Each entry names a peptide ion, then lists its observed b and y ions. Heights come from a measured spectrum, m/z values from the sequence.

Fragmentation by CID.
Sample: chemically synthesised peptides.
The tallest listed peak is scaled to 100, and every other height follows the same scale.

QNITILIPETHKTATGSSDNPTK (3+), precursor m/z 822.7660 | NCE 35
243.109 2 b(2)+
248.160 1 y(2)+
331.161 2 y(6)++
345.213 1 y(3)+
356.193 5 b(3)+
403.188 1 y(8)++
457.241 3 b(4)+
459.256 14 y(4)+
489.230 3 y(10)++
570.325 4 b(5)+
574.283 2 y(5)+
603.802 2 y(12)++
630.851 6 b(11)++
661.315 4 y(6)+
672.331 9 y(13)++
683.409 10 b(6)+
694.898 21 b(12)++
722.855 19 y(14)++
745.422 8 b(13)++
748.347 24 y(7)+
787.376 19 y(15)++
796.493 18 b(7)+
805.369 71 y(8)+
831.465 1 b(15)++
835.903 100 y(16)++
892.445 60 y(17)++
893.545 13 b(8)+
903.491 7 b(17)++
906.416 13 y(9)+
947.007 2 b(18)++
948.987 100 y(18)++
977.453 12 y(10)+
1004.521 12 b(19)++
1005.529 27 y(19)++
1022.588 6 b(9)+
1056.053 77 y(20)++
1061.542 9 b(20)++
1078.501 11 y(11)+
1112.595 25 y(21)++
1123.636 2 b(10)+
1160.593 3 b(22)++
1169.616 7 y(22)++
1343.655 2 y(13)+
1388.790 3 b(12)+
1560.874 1 b(14)+
1670.798 2 y(16)+

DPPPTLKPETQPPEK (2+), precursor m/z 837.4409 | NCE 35
310.140 1 b(3)+
373.208 1 y(3)+
463.235 1 y(8)++
470.261 1 y(4)+
488.261 1 b(9)++
508.240 1 b(5)+
527.282 1 y(9)++
598.320 1 y(5)+
621.324 1 b(6)+
634.348 1 y(11)++
651.340 1 b(12)++
682.875 1 y(12)++
699.367 1 y(6)+
731.401 2 y(13)++
749.419 1 b(7)+
764.388 1 b(14)++
779.927 100 y(14)++
828.410 1 y(7)+
846.472 1 b(8)+
925.463 1 y(8)+
975.515 1 b(9)+
1053.557 1 y(9)+
1076.562 1 b(10)+
1166.642 1 y(10)+
1204.621 1 b(11)+
1267.689 1 y(11)+
1301.674 1 b(12)+
1364.742 1 y(12)+
1398.726 1 b(13)+
1461.795 1 y(13)+
1527.769 1 b(14)+

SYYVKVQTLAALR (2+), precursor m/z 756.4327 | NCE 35
251.103 7 b(2)+
288.203 2 y(2)+
359.240 5 y(3)+
414.166 34 b(3)+
430.277 10 y(4)+
436.272 1 y(8)++
485.256 6 b(8)++
500.319 19 y(9)++
513.234 12 b(4)+
541.798 1 b(9)++
543.361 9 y(5)+
549.853 14 y(10)++
577.316 1 b(10)++
612.835 1 b(11)++
631.385 29 y(11)++
641.329 4 b(5)+
644.409 22 y(6)+
669.377 1 b(12)++
712.917 5 y(12)++
740.398 20 b(6)+
772.468 62 y(7)+
868.456 6 b(7)+
871.536 100 y(8)+
969.504 3 b(8)+
999.631 59 y(9)+
1082.588 5 b(9)+
1098.699 17 y(10)+
1153.625 4 b(10)+
1224.662 2 b(11)+
1261.763 5 y(11)+
1337.746 4 b(12)+

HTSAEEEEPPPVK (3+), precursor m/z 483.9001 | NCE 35
147.113 3 y(1)+
172.121 1 y(3)++
199.095 1 b(4)++
220.647 1 y(4)++
239.114 1 b(2)+
246.181 1 y(2)+
263.616 2 b(5)++
269.173 37 y(5)++
326.146 1 b(3)+
328.138 8 b(6)++
333.695 6 y(6)++
343.234 7 y(3)+
392.659 25 b(7)++
397.183 8 b(4)+
398.216 9 y(7)++
440.287 10 y(4)+
457.180 63 b(8)++
462.737 13 y(8)++
505.707 2 b(9)++
526.226 20 b(5)+
527.259 6 y(9)++
537.340 100 y(5)+
554.233 3 b(10)++
602.759 2 b(11)++
606.293 2 y(11)++
652.294 30 b(12)++
655.268 26 b(6)+
666.382 19 y(6)+
784.311 20 b(7)+
795.425 4 y(7)+
913.353 14 b(8)+
924.467 1 y(8)+
1010.406 1 b(9)+

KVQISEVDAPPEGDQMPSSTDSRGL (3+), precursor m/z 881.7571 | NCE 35
274.145 1 y(5)++
343.198 1 b(6)++
345.224 1 y(3)+
356.229 1 b(3)+
368.185 1 y(7)++
411.701 1 y(8)++
432.257 5 y(4)+
450.245 1 b(8)++
460.228 8 y(9)++
469.313 2 b(4)+
485.764 1 b(9)++
525.748 4 y(10)++
534.290 1 b(10)++
547.283 3 y(5)+
556.345 1 b(5)+
589.777 1 y(11)++
647.291 1 y(12)++
647.338 1 b(12)++
648.331 3 y(6)+
675.801 3 y(13)++
675.849 3 b(13)++
685.388 3 b(6)+
733.362 2 b(14)++
735.363 4 y(7)+
784.456 5 b(7)+
788.849 5 y(15)++
797.391 10 b(15)++
822.395 4 y(8)+
837.375 100 y(16)++
862.912 41 b(16)++
872.894 2 y(17)++
899.483 6 b(8)+
911.438 2 b(17)++
919.448 51 y(9)+
930.407 5 y(18)++
954.954 3 b(18)++
970.520 47 b(9)+
979.942 6 y(19)++
998.470 3 b(19)++
1044.463 1 y(20)++
1048.994 3 b(20)++
1050.488 8 y(10)+
1067.573 2 b(10)+
1087.979 4 y(21)++
1106.507 3 b(21)++
1144.521 1 y(22)++
1150.023 1 b(22)++
1164.626 1 b(11)+
1178.547 1 y(11)+
1208.550 1 y(23)++
1228.074 1 b(23)++
1256.585 1 b(24)++
1258.084 1 y(24)++
1293.574 3 y(12)+
1293.668 3 b(12)+
1350.595 3 y(13)+
1350.690 3 b(13)+
1465.717 1 b(14)+
1479.638 1 y(14)+
1576.691 1 y(15)+
1593.776 1 b(15)+
1673.744 1 y(16)+
1724.816 3 b(16)+
1744.781 1 y(17)+

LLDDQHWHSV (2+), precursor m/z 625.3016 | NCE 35
205.118 5 y(2)+
227.175 11 b(2)+
333.161 1 y(5)++
342.177 22 y(3)+
342.202 22 b(3)+
361.677 1 b(6)++
397.191 6 y(6)++
457.229 11 b(4)+
512.218 46 y(8)++
523.246 40 b(8)++
528.257 21 y(4)+
566.762 100 b(9)++
568.760 26 y(9)++
585.288 8 b(5)+
665.315 12 y(5)+
722.347 18 b(6)+
793.374 8 y(6)+
908.401 14 y(7)+
908.426 14 b(7)+
1023.428 23 y(8)+
1045.485 10 b(8)+
1132.517 1 b(9)+

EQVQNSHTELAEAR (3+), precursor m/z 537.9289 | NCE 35
175.119 2 y(1)+
188.103 1 y(3)++
223.622 3 y(4)++
246.156 9 y(2)+
258.108 2 b(2)+
280.164 6 y(5)++
344.685 1 y(6)++
357.177 2 b(3)+
375.199 17 y(3)+
395.209 2 y(7)++
412.188 1 b(7)++
446.236 31 y(4)+
463.738 14 y(8)++
485.235 1 b(4)+
507.254 37 y(9)++
527.233 3 b(9)++
559.320 22 y(5)+
564.276 92 y(10)++
583.775 1 b(10)++
599.278 1 b(5)+
628.305 100 y(11)++
677.839 55 y(12)++
683.815 5 b(12)++
688.362 3 y(6)+
719.334 7 b(13)++
741.868 1 y(13)++
789.410 2 y(7)+
823.369 1 b(7)+
924.417 1 b(8)+
926.469 1 y(8)+
1013.501 1 y(9)+
1053.460 1 b(9)+
1127.544 1 y(10)+

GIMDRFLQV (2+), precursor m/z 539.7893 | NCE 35
171.113 2 b(2)+
246.145 9 y(2)+
287.144 1 b(5)++
302.153 1 b(3)+
331.703 1 y(5)++
359.229 2 y(3)+
389.216 1 y(6)++
417.180 6 b(4)+
417.221 6 b(7)++
454.737 11 y(7)++
481.250 100 b(8)++
506.297 2 y(4)+
511.279 2 y(8)++
573.281 4 b(5)+
662.398 1 y(5)+
720.350 5 b(6)+
777.425 4 y(6)+
833.434 31 b(7)+
908.466 7 y(7)+
961.492 7 b(8)+

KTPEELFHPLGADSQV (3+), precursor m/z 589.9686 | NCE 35
230.150 1 b(2)+
246.145 1 y(2)+
293.148 1 b(5)++
327.203 1 b(3)+
333.177 1 y(3)+
349.690 1 b(6)++
423.224 1 b(7)++
448.204 1 y(4)+
456.245 1 b(4)+
462.233 1 y(9)++
491.753 2 b(8)++
519.241 1 y(5)+
535.767 2 y(10)++
540.280 2 b(9)++
576.262 1 y(6)+
585.288 1 b(5)+
592.309 1 y(11)++
596.822 2 b(10)++
625.332 2 b(11)++
656.830 1 y(12)++
660.851 8 b(12)++
689.346 1 y(7)+
698.372 1 b(6)+
718.364 26 b(13)++
721.352 1 y(13)++
761.880 25 b(14)++
786.399 1 y(8)+
820.402 1 y(15)++
825.910 100 b(15)++
845.440 1 b(7)+
923.458 1 y(9)+
982.499 1 b(8)+
1070.526 1 y(10)+
1079.552 1 b(9)+
1183.611 1 y(11)+
1192.636 1 b(10)+
1249.658 1 b(11)+

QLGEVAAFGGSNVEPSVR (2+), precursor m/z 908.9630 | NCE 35
274.187 1 y(2)+
299.171 2 b(3)+
361.219 5 y(3)+
428.214 4 b(4)+
458.272 100 y(4)+
501.254 1 y(10)++
527.282 6 b(5)+
574.788 1 y(11)++
587.315 41 y(5)+
598.320 10 b(6)+
610.307 3 y(12)++
645.826 2 y(13)++
669.357 11 b(7)+
686.383 10 y(6)+
695.360 2 y(14)++
788.392 6 y(16)++
800.426 17 y(7)+
816.425 24 b(8)+
844.934 4 y(17)++
873.446 20 b(9)+
887.458 22 y(8)+
930.468 5 b(10)+
944.480 22 y(9)+
1001.501 71 y(10)+
1017.500 6 b(11)+
1131.543 9 b(12)+
1148.569 53 y(11)+
1219.607 30 y(12)+
1230.611 17 b(13)+
1290.644 30 y(13)+
1359.654 60 b(14)+
1389.712 7 y(14)+
1456.707 3 b(15)+
1518.755 1 y(15)+
1543.739 1 b(16)+
1575.776 5 y(16)+
1642.807 8 b(17)+
1688.860 1 y(17)+

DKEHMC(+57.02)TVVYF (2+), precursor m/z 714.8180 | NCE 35
244.129 2 b(2)+
321.139 1 b(5)++
329.150 33 y(2)+
373.172 3 b(3)+
401.155 1 b(6)++
428.218 5 y(3)+
501.213 11 b(8)++
510.231 8 b(4)+
527.286 5 y(4)+
550.747 36 b(9)++
593.257 7 y(9)++
628.334 9 y(5)+
632.278 100 b(10)++
641.271 21 b(5)+
657.305 26 y(10)++
788.365 16 y(6)+
801.302 8 b(6)+
902.349 6 b(7)+
919.405 4 y(7)+
1001.418 30 b(8)+
1056.464 4 y(8)+
1100.486 80 b(9)+
1185.507 3 y(9)+
1263.550 4 b(10)+
1313.602 1 y(10)+

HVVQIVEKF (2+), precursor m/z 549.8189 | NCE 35
166.086 4 y(1)+
232.634 1 b(4)++
237.135 41 b(2)+
289.176 1 b(5)++
294.181 19 y(2)+
318.192 12 y(5)++
336.203 5 b(3)+
338.711 4 b(6)++
382.221 1 y(6)++
403.232 2 b(7)++
423.224 13 y(3)+
431.755 3 y(7)++
464.262 8 b(4)+
467.279 15 b(8)++
481.289 1 y(8)++
522.292 11 y(4)+
577.346 26 b(5)+
635.376 5 y(5)+
676.414 56 b(6)+
763.435 7 y(6)+
805.457 100 b(7)+
862.503 78 y(7)+
933.552 13 b(8)+
961.572 15 y(8)+